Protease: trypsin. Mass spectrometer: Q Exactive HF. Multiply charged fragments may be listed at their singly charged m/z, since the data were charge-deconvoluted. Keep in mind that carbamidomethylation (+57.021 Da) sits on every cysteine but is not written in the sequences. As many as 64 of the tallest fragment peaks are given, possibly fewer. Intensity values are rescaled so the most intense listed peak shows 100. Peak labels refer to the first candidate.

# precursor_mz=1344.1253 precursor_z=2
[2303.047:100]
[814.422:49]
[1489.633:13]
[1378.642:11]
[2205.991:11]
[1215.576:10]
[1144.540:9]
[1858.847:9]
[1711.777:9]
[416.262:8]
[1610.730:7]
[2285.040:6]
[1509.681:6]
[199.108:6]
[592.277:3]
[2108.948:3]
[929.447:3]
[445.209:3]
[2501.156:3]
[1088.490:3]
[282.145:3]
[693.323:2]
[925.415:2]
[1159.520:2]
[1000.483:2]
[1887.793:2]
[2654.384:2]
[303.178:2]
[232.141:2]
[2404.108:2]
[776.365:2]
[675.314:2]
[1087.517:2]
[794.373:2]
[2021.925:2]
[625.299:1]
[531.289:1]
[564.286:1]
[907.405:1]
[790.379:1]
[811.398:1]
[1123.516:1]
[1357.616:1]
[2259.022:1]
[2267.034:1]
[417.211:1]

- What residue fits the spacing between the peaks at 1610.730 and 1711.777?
  Observed 101.047, residue mass 101.048, matched to threonine (T).

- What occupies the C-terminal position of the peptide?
  R, arginine.

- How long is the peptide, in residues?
  The peptide has 25 residues.

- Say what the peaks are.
  - y2 +GR, 232.14
- y3 +A, 303.18
- y4 +L, 416.26
- y5 +D, 531.29
- y7 +PW, 814.42
- y8 +D, 929.45
- y9 +A, 1000.48
- y10 +S, 1087.52
- y11 +G, 1144.54
- y12 +A, 1215.58
- y13 +Y, 1378.64
- y14 +M, 1509.68
- y15 +T, 1610.73
- y16 +T, 1711.78
- y17 +F, 1858.85
- y18 +Y, 2021.93
- y19 +S, 2108.95
- y20 +P, 2205.99
- y21 +P, 2303.05
- y22 +T, 2404.11
- y23 +P, 2501.16
- y21-H2O, 2285.04
- b8-H2O, 811.40
- int. PT, 199.11
- int. PPS, 282.15
- int. PPSY, 445.21
- int. PPSYF, 592.28
- int. PPSYFT, 693.32

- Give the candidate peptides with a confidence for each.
  SVPTPPSYFTTMYAGSADPWDLAGR
Assignment confidence: confident